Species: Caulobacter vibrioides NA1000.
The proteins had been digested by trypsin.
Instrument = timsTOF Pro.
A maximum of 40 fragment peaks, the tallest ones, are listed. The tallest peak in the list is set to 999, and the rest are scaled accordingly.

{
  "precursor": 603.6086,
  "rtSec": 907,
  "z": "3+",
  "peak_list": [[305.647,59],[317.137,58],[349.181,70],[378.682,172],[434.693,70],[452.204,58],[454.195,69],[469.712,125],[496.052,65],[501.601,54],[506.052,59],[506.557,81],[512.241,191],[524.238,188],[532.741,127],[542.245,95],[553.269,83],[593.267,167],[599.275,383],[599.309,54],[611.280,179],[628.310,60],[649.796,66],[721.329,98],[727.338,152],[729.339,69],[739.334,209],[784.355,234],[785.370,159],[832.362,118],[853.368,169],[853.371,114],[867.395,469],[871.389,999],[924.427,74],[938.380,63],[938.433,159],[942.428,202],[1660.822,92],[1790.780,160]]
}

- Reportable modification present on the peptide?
  No, none to report.

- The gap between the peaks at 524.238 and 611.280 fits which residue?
  Taking the difference yields 87.042, in agreement with serine (S), residue mass 87.032.

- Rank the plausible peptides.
  #1 DAHLSSQQASGQSYSSR - 99%

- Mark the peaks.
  {"349.181": "y3", "469.712": "b9^2", "512.241": "y4", "524.238": "b5", "532.741": "b11-H2O^2", "593.267": "b6-H2O", "599.275": "y5", "611.280": "b6", "721.329": "b7-H2O", "727.338": "y6", "739.334": "b7", "784.355": "y7", "853.371": "y8-H2O", "867.395": "b8", "871.389": "y8", "924.427": "y9-H2O", "938.433": "b9", "942.428": "y9"}

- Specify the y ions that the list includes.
  y3, y4, y5, y6, y7, y8 and y9.

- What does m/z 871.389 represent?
  The annotation at m/z 871.389 is y8, which stands for the last 8 residues (SGQSYSSR), charge 1+.

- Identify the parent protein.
  Keratin, type I cytoskeletal 16 (KRT16, P08779, Homo sapiens), residues 425 to 441.

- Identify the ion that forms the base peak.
  m/z 871.389 is identified as y8, representing the last 8 residues (SGQSYSSR), charge 1+.